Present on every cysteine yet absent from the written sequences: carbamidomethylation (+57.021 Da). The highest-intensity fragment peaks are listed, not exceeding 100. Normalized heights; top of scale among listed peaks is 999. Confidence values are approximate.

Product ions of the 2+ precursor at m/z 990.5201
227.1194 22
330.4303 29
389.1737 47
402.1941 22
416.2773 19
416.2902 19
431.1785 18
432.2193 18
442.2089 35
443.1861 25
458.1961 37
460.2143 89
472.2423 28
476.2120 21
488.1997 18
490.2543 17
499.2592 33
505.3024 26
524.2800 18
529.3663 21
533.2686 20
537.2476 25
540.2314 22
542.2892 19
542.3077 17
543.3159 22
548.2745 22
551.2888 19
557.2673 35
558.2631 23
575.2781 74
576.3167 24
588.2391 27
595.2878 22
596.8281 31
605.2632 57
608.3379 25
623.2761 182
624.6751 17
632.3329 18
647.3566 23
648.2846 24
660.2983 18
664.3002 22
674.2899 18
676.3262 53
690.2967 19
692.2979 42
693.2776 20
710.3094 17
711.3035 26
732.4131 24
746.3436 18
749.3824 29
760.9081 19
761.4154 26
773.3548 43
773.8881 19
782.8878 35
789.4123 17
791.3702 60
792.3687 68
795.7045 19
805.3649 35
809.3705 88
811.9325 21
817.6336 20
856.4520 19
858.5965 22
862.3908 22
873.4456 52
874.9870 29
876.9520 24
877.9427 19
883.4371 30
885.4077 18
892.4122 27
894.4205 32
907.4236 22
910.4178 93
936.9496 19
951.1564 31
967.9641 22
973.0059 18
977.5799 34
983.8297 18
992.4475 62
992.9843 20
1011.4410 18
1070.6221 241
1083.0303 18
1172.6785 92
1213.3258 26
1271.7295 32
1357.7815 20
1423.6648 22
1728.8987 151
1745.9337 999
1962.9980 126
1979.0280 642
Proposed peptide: SFPQYSVTPLQNLSSLAK (highly likely, 90%)
Molecular formula: C90H142N22O28 | Calculated mass: 1979.0364 Da | Intensity explained: 49% | Cleavages seen: 8 of 17 | Measured neutral mass: 1979.026 Da | Order taken from the database: S1-F2, P3-Q4, P9-Q11, N12-L13, S14-K18
Annotation:
y5: 505.3024
y7: 732.4131
y10: 1070.6221
y13: 1357.7815
y14^2: 760.9081
y16: 1745.9337
b4: 460.2143
b5: 623.2761
b6: 710.3094
b7: 809.3705
b8: 910.4178
y16-NH3: 1728.8987
b4-H2O: 442.2089
b4-NH3: 443.1861
b5-H2O: 605.2632
b6-H2O: 692.2979
b6-NH3: 693.2776
b7-H2O: 791.3702
b7-NH3: 792.3687
b8-H2O: 892.4122
a4: 432.2193
internal-NLSS: 402.1941
internal-PQYS: 476.2120
internal-PQYSV: 575.2781
internal-PQYSVT: 676.3262
y14^2 M+1: 761.4154

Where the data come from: Proteolysis: trypsin.